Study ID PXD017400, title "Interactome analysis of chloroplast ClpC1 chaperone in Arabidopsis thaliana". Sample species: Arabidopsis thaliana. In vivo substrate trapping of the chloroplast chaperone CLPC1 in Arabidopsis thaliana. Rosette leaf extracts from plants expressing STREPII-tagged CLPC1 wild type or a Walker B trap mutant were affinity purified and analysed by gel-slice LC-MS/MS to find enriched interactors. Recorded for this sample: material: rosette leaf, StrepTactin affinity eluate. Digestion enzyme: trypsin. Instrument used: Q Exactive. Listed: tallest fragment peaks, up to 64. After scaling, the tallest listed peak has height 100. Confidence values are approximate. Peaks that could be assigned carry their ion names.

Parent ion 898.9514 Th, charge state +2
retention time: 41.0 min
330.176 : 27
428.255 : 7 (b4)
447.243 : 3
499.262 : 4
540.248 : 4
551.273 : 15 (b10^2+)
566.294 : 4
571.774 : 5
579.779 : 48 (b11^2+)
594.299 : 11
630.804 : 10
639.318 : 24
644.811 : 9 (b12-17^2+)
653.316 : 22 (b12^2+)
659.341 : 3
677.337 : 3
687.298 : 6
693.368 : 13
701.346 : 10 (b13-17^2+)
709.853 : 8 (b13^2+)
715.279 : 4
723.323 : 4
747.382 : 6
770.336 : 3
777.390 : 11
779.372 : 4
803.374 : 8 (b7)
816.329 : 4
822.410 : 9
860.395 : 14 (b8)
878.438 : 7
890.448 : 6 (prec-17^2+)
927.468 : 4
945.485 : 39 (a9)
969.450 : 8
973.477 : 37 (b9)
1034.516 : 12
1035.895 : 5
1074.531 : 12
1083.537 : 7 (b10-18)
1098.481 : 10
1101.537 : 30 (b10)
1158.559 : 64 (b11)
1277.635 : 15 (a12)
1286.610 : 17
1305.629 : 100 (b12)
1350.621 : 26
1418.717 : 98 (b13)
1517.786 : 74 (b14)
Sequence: KLADNC[Carbamidomethyl]TGLQGFLVFN [90%]
PTMs: carbamidomethylation on C6
Precursor mass error: -2.5 ppm
Explained intensity: 70%
Backbone bonds with an ion: 9 of 15
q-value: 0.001
Precursor neutral mass: 1795.888 Da
Cleavage: one end was not made by the enzyme
Residues whose order the peaks leave open: K1-D4, N5-T7, F15-N16